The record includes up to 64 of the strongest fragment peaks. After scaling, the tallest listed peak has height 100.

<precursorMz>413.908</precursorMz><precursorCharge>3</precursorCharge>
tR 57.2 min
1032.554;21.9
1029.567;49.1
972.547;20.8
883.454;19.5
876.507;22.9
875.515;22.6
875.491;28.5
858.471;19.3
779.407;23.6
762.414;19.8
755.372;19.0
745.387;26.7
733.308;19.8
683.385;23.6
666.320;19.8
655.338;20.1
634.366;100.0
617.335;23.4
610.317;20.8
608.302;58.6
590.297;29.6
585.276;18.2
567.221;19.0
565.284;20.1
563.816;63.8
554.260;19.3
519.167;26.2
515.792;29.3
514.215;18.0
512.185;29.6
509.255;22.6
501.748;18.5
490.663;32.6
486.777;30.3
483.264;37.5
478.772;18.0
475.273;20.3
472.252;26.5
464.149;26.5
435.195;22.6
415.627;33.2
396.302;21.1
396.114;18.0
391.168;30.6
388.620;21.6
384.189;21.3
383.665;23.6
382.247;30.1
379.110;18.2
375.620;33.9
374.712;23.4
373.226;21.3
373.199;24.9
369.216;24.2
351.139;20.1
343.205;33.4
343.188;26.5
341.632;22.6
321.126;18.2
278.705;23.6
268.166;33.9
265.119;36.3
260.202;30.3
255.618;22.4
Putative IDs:
* LPGPLQDMLKK, 99%
Modifications: none | Cleavages seen: 6 of 10 | Source protein: Complexin-1 (CPLX1, O14810) | Position in protein: 124-134 | Cleavage: one end was not made by the enzyme
Peak assignments:
1032.554;21.9 [none]
1029.567;49.1 [y9]
972.547;20.8 [y8]
883.454;19.5 [none]
876.507;22.9 [none]
875.515;22.6 [none]
875.491;28.5 [y7]
858.471;19.3 [y7-17]
779.407;23.6 [none]
762.414;19.8 [y6]
755.372;19.0 [none]
745.387;26.7 [y6-17]
733.308;19.8 [none]
683.385;23.6 [none]
666.320;19.8 [none]
655.338;20.1 [none]
634.366;100.0 [y5]
617.335;23.4 [y5-17]
610.317;20.8 [none]
608.302;58.6 [int(PGPLQD)]
590.297;29.6 [none]
585.276;18.2 [none]
567.221;19.0 [none]
565.284;20.1 [none]
563.816;63.8 [y10^2]
554.260;19.3 [none]
519.167;26.2 [none]
515.792;29.3 [none]
514.215;18.0 [none]
512.185;29.6 [none]
509.255;22.6 [none]
501.748;18.5 [none]
490.663;32.6 [none]
486.777;30.3 [y8^2]
483.264;37.5 [none]
478.772;18.0 [none]
475.273;20.3 [none]
472.252;26.5 [none]
464.149;26.5 [none]
435.195;22.6 [none]
415.627;33.2 [none]
396.302;21.1 [none]
396.114;18.0 [none]
391.168;30.6 [none]
388.620;21.6 [none]
384.189;21.3 [none]
383.665;23.6 [none]
382.247;30.1 [none]
379.110;18.2 [none]
375.620;33.9 [none]
374.712;23.4 [none]
373.226;21.3 [int(MLK)]
373.199;24.9 [y6-17^2]
369.216;24.2 [none]
351.139;20.1 [none]
343.205;33.4 [none]
343.188;26.5 [none]
341.632;22.6 [none]
321.126;18.2 [none]
278.705;23.6 [none]
268.166;33.9 [b3]
265.119;36.3 [none]
260.202;30.3 [none]
255.618;22.4 [none]

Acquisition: Origin (species): Homo sapiens. The sample: material: cerebral cortex; clinical group: Alzheimer disease; extract: sarkosyl-insoluble fraction. Proteins were subjected to digestion with trypsin. Run on timsTOF Pro.